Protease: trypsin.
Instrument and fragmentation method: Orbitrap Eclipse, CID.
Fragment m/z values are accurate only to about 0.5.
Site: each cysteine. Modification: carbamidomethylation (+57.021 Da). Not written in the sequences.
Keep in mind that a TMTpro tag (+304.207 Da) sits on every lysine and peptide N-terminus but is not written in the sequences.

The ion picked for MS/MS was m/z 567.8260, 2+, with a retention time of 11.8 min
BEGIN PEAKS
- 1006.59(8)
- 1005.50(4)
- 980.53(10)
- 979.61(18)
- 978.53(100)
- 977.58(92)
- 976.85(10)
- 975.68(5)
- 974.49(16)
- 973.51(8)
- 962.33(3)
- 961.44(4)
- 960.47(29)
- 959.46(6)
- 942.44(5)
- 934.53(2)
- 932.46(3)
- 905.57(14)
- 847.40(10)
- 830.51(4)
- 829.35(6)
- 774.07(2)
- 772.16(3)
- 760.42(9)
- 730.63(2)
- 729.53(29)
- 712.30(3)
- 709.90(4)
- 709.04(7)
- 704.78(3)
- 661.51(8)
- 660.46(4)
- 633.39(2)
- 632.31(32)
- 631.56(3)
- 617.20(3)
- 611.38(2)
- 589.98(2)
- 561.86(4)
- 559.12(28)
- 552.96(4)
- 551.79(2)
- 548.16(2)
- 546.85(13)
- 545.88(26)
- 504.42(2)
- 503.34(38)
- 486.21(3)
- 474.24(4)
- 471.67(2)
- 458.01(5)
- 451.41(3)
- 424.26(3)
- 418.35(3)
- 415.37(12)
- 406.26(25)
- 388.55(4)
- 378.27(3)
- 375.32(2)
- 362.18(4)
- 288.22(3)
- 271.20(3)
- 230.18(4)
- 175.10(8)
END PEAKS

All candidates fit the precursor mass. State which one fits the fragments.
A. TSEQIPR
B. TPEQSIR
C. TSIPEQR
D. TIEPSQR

Candidate B. The counts of b and y ions that match are 4 for A, 10 for B, 4 for C and 4 for D.

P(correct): 99%
Annotated peaks: [(175.10, "y1"), (271.20, "y2-NH3"), (288.22, "y2"), (375.32, "y3"), (378.27, "a1"), (406.26, "b1"), (486.21, "y4-NH3"), (503.34, "b2 or y4"), (559.12, "precursor-H2O^2"), (632.31, "y5 or b3"), (712.30, "y6-NH3"), (729.53, "y6"), (730.63, "y6 iso1"), (760.42, "b4"), (829.35, "b5-H2O"), (847.40, "b5"), (942.44, "b6-H2O"), (960.47, "b6"), (961.44, "b6 iso1")]